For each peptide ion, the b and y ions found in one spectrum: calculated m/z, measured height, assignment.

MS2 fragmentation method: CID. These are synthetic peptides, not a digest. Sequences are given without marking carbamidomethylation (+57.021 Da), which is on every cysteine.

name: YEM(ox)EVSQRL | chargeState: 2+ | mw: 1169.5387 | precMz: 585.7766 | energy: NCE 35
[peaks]
252.1505:1 "y4 2+"
288.2030:11 "y2"
293.1132:15 "b2"
301.6847:1 "y5 2+"
366.2060:1 "y6 2+"
416.2616:15 "y3"
439.7237:41 "y7 2+"
440.1486:41 "b3"
503.2936:100 "y4"
504.2449:20 "y8 2+"
520.2293:46 "b8 2+"
569.1912:16 "b4"
602.3621:28 "y5"
668.2596:31 "b5"
731.4046:30 "y6"
755.2916:4 "b6"
878.4400:41 "y7"
883.3502:3 "b7"
1007.4826:2 "y8"
1039.4513:1 "b8"

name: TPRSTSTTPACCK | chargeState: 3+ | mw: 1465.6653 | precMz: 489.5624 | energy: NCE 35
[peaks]
147.1128:2 "y1"
178.1080:1 "b3 2+"
199.1077:1 "b2"
234.0907:1 "y3 2+"
318.1356:71 "y5 2+"
355.2088:1 "b3"
366.1878:5 "b7 2+"
368.6595:17 "y6 2+"
416.7116:84 "b8 2+"
419.1833:3 "y7 2+"
462.6993:9 "y8 2+"
500.7565:2 "b10 2+"
513.2231:1 "y9 2+"
538.2112:4 "y4"
543.2885:1 "b5"
556.7392:1 "y10 2+"
580.7719:1 "b11 2+"
630.3206:3 "b6"
634.7897:2 "y11 2+"
635.2640:100 "y5"
660.7872:5 "b12 2+"
683.3161:2 "y12 2+"
731.3682:8 "b7"
736.3116:5 "y6"
832.4159:34 "b8"
837.3593:1 "y7"
929.4687:1 "b9"
1025.4391:1 "y9"

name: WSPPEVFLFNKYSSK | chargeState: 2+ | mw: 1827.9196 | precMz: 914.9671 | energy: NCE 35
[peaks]
274.1186:1 "b2"
321.1768:1 "y3"
371.1714:1 "b3"
437.2269:1 "y7 2+"
468.2242:1 "b4"
484.2402:1 "y4"
493.7689:1 "y8 2+"
567.3031:1 "y9 2+"
597.2667:1 "b5"
612.3351:1 "y5"
616.8373:1 "y10 2+"
673.3506:1 "b11 2+"
681.3586:1 "y11 2+"
696.3351:1 "b6"
726.3781:1 "y6"
729.8850:2 "y12 2+"
754.8823:1 "b12 2+"
778.4114:100 "y13 2+"
798.3983:1 "b13 2+"
821.9274:4 "y14 2+"
841.9143:1 "b14 2+"
843.4036:1 "b7"
873.4465:2 "y7"
956.4876:1 "b8"
986.5306:2 "y8"
1103.5560:1 "b9"
1133.5990:3 "y9"
1217.5990:1 "b10"
1232.6674:1 "y10"
1345.6940:1 "b11"
1361.7100:1 "y11"
1458.7627:2 "y12"
1508.7573:1 "b12"
1555.8156:1 "y13"
1595.7893:1 "b13"
1642.8475:1 "y14"
1682.8213:1 "b14"

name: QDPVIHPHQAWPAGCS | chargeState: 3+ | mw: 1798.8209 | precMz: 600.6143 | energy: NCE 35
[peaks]
244.0928:10 "b2"
266.0805:12 "y2"
323.1020:12 "y3"
341.1456:3 "b3"
345.6821:2 "b6 2+"
394.1391:4 "y4"
394.2085:4 "b7 2+"
440.2140:2 "b4"
491.1919:94 "y5"
507.2165:5 "y9 2+"
526.7672:11 "b9 2+"
553.2980:17 "b5"
555.7429:19 "y10 2+"
562.2858:13 "b10 2+"
624.2723:8 "y11 2+"
655.3254:100 "b11 2+"
677.2712:8 "y6"
680.8144:3 "y12 2+"
690.3569:5 "b6"
703.8518:6 "b12 2+"
739.3704:96 "b13 2+"
748.3083:3 "y7"
767.8811:88 "b14 2+"
778.8750:75 "y14 2+"
787.4097:3 "b7"
836.3884:4 "y15 2+"
847.8964:60 "b15 2+"
876.3669:2 "y8"
924.4686:1 "b8"
1013.4258:1 "y9"
1052.5272:1 "b9"
1110.4785:1 "y10"
1123.5643:1 "b10"
1309.6437:1 "b11"

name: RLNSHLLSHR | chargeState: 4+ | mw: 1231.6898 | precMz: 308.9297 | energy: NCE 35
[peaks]
133.7415:1 "y3 3+"
156.5926:16 "y2 2+"
171.4362:1 "y4 3+"
175.1190:45 "y1"
192.6213:3 "b3 2+"
200.1086:9 "y3 2+"
203.4470:1 "b5 3+"
209.1309:1 "y5 3+"
236.1373:2 "b4 2+"
241.1416:2 "b6 3+"
254.8172:26 "y6 3+"
256.6506:11 "y4 2+"
270.1924:32 "b2"
278.8363:14 "b7 3+"
283.8279:22 "y7 3+"
304.6668:100 "b5 2+"
307.8470:1 "b8 3+"
312.1779:6 "y2"
313.1927:9 "y5 2+"
321.8421:3 "y8 3+"
353.5333:18 "b9 3+"
359.5368:24 "y9 3+"
361.2088:46 "b6 2+"
381.7221:41 "y6 2+"
384.2354:36 "b3"
399.2099:44 "y3"
417.7509:20 "b7 2+"
425.2381:12 "y7 2+"
461.2669:6 "b8 2+"
471.2674:11 "b4"
482.2596:4 "y8 2+"
512.2939:13 "y4"
538.8016:2 "y9 2+"
608.3263:3 "b5"
625.3780:1 "y5"
721.4104:1 "b6"

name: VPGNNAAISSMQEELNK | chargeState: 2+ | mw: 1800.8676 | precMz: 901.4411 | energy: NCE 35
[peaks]
254.1499:1 "b3"
261.1557:2 "y2"
368.1928:3 "b4"
374.2398:6 "y3"
482.2358:4 "b5"
503.2824:11 "y4"
553.2729:6 "b6"
624.3100:10 "b7"
625.3083:3 "y11 2+"
632.3250:9 "y5"
737.3940:19 "b8"
760.3835:10 "y6"
774.8698:1 "y14 2+"
803.3805:3 "y15 2+"
824.4261:8 "b9"
851.9069:100 "y16 2+"
891.4241:9 "y7"
911.4581:2 "b10"
978.4561:36 "y8"
1042.4987:6 "b11"
1065.4882:76 "y9"
1170.5571:6 "b12"
1178.5721:45 "y10"
1249.6093:38 "y11"
1299.5997:8 "b13"
1320.6464:15 "y12"
1428.6423:9 "b14"
1434.6893:7 "y13"
1541.7264:9 "b15"
1548.7323:2 "y14"
1605.7537:9 "y15"
1655.7694:3 "b16"
1702.8065:1 "y16"

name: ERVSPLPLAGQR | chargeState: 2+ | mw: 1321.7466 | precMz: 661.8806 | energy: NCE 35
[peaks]
286.1510:9 "b2"
303.1775:1 "y2"
321.1901:1 "y6 2+"
341.6978:1 "b6 2+"
360.1990:3 "y3"
377.7321:1 "y7 2+"
385.2194:2 "b3"
390.2242:2 "b7 2+"
426.2585:1 "y8 2+"
431.2361:4 "y4"
446.7662:1 "b8 2+"
469.7745:2 "y9 2+"
472.2514:4 "b4"
482.2847:1 "b9 2+"
519.3087:1 "y10 2+"
544.3202:3 "y5"
569.3042:1 "b5"
574.8248:1 "b11 2+"
597.3593:100 "y11 2+"
641.3729:25 "y6"
682.3882:16 "b6"
754.4570:2 "y7"
779.4410:1 "b7"
851.5098:23 "y8"
892.5251:7 "b8"
938.5418:19 "y9"
963.5622:10 "b9"
1020.5837:4 "b10"
1037.6102:25 "y10"
1148.6422:10 "b11"
1193.7113:1 "y11"

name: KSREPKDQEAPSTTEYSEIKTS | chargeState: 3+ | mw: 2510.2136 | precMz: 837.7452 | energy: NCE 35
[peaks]
251.1426:1 "b4 2+"
332.6792:1 "y6 2+"
335.1925:6 "y3"
363.7165:2 "b6 2+"
372.2354:2 "b3"
414.2109:1 "y7 2+"
421.2299:5 "b7 2+"
448.2766:6 "y4"
485.2592:4 "b8 2+"
501.2780:8 "b4"
549.7805:15 "b9 2+"
577.3192:4 "y5"
585.2991:51 "b10 2+"
598.3307:3 "b5"
623.2959:1 "y11 2+"
633.8255:7 "b11 2+"
664.3512:5 "y6"
671.8223:9 "y12 2+"
677.3415:5 "b12 2+"
707.3408:3 "y13 2+"
726.4257:15 "b6"
727.8654:7 "b13 2+"
771.8621:1 "y14 2+"
778.3892:8 "b14 2+"
827.4146:6 "y7"
841.4526:9 "b7"
842.9105:8 "b15 2+"
893.4049:1 "y16 2+"
924.4421:12 "b16 2+"
956.4571:4 "y8"
957.4524:2 "y17 2+"
967.9581:13 "b17 2+"
969.5112:3 "b8"
1005.9788:6 "y18 2+"
1032.4795:100 "b18 2+"
1057.5048:6 "y9"
1089.0215:93 "b19 2+"
1098.5538:7 "b9"
1148.5507:1 "y20 2+"
1153.0690:56 "b20 2+"
1158.5525:4 "y10"
1169.5909:16 "b10"
1192.0667:6 "y21 2+"
1203.5928:1 "b21 2+"
1245.5845:3 "y11"
1266.6437:1 "b11"
1342.6372:30 "y12"
1353.6757:1 "b12"
1413.6744:6 "y13"
1454.7234:1 "b13"
1542.7169:1 "y14"
1555.7711:1 "b14"
1670.7755:1 "y15"
1684.8137:1 "b15"
1785.8025:1 "y16"
1847.8770:1 "b16"
1934.9091:1 "b17"

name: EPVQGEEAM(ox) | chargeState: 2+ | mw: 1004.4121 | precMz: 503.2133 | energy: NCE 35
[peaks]
166.0532:72 "y1"
227.1026:2 "b2"
237.0903:17 "y2"
326.1711:5 "b3"
366.1329:13 "y3"
454.2296:51 "b4"
495.1755:100 "y4"
511.2511:7 "b5"
552.1970:27 "y5"
640.2937:32 "b6"
680.2556:17 "y6"
769.3363:23 "b7"
779.3240:1 "y7"
840.3734:95 "b8"
876.3768:6 "y8"

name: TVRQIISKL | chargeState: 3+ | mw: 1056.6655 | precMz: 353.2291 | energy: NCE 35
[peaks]
132.1019:1 "y1"
174.1181:2 "y3 2+"
179.1159:1 "b3 2+"
201.1234:10 "b2"
230.6601:6 "y4 2+"
243.1452:4 "b4 2+"
260.1969:1 "y2"
287.2021:5 "y5 2+"
299.6872:17 "b5 2+"
347.2289:26 "y3"
356.2292:1 "b6 2+"
357.2245:1 "b3"
399.7452:1 "b7 2+"
429.2820:100 "y7 2+"
460.3130:37 "y4"
463.7927:1 "b8 2+"
478.8162:14 "y8 2+"
485.2831:8 "b4"
573.3970:3 "y5"
598.3671:12 "b5"
701.4556:1 "y6"
711.4512:1 "b6"
798.4832:1 "b7"

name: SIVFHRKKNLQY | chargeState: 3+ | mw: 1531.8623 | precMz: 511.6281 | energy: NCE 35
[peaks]
182.0812:5 "y1"
201.1234:16 "b2"
292.6632:3 "b5 2+"
300.1918:4 "b3"
310.1397:1 "y2"
333.1845:1 "y5 2+"
370.7137:1 "b6 2+"
423.2238:1 "y3"
447.2602:1 "b4"
498.8087:1 "b8 2+"
537.2667:1 "y4"
543.8120:8 "y8 2+"
555.8302:1 "b9 2+"
584.3191:1 "b5"
612.3722:7 "b10 2+"
676.4015:100 "b11 2+"
740.4202:1 "b6"
793.4567:1 "y6"
868.5152:1 "b7"
949.5578:1 "y7"
996.6102:1 "b8"
1086.6167:1 "y8"
1110.6531:1 "b9"
1223.7372:1 "b10"
1233.6851:1 "y9"

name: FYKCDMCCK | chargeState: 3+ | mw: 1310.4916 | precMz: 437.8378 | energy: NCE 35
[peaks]
147.1128:8 "y1"
154.0754:1 "y2 2+"
220.1206:1 "b3 2+"
234.0907:2 "y3 2+"
299.6109:5 "y4 2+"
300.1360:4 "b4 2+"
307.1435:4 "y2"
311.1390:9 "b2"
357.1244:3 "y5 2+"
357.6494:16 "b5 2+"
423.1697:22 "b6 2+"
467.1741:35 "y3"
501.1872:68 "y7 2+"
503.1850:7 "b7 2+"
582.7189:100 "y8 2+"
583.2003:100 "b8 2+"
598.2146:10 "y4"
599.2646:6 "b4"
713.2415:3 "y5"
714.2916:5 "b5"
845.3320:1 "b6"
873.2722:5 "y6"
1005.3627:1 "b7"